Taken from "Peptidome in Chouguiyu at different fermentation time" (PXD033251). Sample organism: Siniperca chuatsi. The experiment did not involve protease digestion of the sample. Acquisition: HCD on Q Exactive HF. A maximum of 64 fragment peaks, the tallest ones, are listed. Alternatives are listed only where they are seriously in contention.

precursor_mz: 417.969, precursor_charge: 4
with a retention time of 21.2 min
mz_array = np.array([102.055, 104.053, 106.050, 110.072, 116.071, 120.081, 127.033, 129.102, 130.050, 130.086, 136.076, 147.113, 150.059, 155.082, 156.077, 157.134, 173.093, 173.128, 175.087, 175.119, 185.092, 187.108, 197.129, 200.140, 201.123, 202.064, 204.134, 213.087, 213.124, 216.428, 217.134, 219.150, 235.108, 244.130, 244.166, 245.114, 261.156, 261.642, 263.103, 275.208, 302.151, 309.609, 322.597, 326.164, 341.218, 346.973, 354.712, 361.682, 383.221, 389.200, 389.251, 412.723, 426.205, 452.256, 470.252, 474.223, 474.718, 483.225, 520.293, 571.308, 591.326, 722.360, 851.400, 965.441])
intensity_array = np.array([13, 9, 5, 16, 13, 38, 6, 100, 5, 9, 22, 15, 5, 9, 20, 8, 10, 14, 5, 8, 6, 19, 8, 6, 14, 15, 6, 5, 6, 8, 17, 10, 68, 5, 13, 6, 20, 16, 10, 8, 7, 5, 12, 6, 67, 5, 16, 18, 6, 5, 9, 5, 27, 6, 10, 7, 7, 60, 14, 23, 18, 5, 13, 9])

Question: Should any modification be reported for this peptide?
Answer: No.

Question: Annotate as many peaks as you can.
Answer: 129.102 [y1-H2O], 483.225 [b8++], 426.205 [b7++], 261.156 [y3], 187.108 [y2-NH3], 361.682 [b6++], 591.326 [y6], 261.642 [b4++], 110.072 [Imm-H], 147.113 [y1], 520.293 [y5], 851.400 [b7], 102.055 [Imm-E], 965.441 [b8], 130.086 [y1-NH3], 104.053 [Imm-M], 389.251 [y4], 474.223 [b8-H2O++], 204.134 [y2], 326.164 [b5++], 722.360 [b6], 244.130 [y3-NH3]

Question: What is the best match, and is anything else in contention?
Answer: HRLDEAENLAMKGGK
Confidence: 99%

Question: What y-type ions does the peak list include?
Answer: y1, y2, y3, y4, y5 and y6.